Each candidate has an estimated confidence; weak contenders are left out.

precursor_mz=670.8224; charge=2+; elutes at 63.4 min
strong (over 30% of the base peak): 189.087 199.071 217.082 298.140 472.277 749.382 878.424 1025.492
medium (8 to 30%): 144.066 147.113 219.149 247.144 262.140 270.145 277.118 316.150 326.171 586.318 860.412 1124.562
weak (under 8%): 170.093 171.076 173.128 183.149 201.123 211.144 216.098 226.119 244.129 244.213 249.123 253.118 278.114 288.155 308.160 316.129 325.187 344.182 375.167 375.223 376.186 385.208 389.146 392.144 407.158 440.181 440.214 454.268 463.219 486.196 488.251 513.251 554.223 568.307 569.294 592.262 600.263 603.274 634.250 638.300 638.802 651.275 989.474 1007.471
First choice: DTVFEYNPIDK
Confidence: almost certain, 99%
PTMs: none | Error: +0.5 ppm | Explained intensity: 91% | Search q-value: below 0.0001 | Source protein: Glycosyltransferase, putative (EHI_085980, C4M353) | Position in protein: 1296-1306 | Precursor neutral mass: 1339.630 Da
Annotated peaks:
ion	m/z
y1	147.113
y2	262.140
y3	375.223
y4	472.277
y5	586.318
y6	749.382
y7	878.424
y8	1025.492
y8²⁺	513.251
y9	1124.562
b2	217.082
b3	316.150
b4	463.219
b5	592.262
y2-H2O	244.129
y4-H2O	454.268
y5-H2O	568.307
y5-NH3	569.294
y7-H2O	860.412
b2-H2O	199.071
b3-H2O	298.140
a2	189.087
a3	288.155
TV-CO internal	173.128
PI-CO internal	183.149
TV internal	201.123
PI internal	211.144
VF-CO internal	219.149
VF internal	247.144
FE-CO internal	249.123
FE internal	277.118
YN internal	278.114
NPI internal	325.187
PID internal	326.171
YNP internal	375.167
VFE internal	376.186
EYN-H2O internal	389.146
EYN internal	407.158
FEY internal	440.181
NPID internal	440.214
YNPI internal	488.251
FEYN internal	554.223

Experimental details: The sample was taken from Entamoeba histolytica HM-1:IMSS. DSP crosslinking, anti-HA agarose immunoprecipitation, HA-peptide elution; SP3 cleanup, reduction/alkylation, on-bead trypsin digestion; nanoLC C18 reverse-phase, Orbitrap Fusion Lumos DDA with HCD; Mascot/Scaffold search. Digestion: trypsin. Spectra were acquired on Orbitrap Fusion Lumos.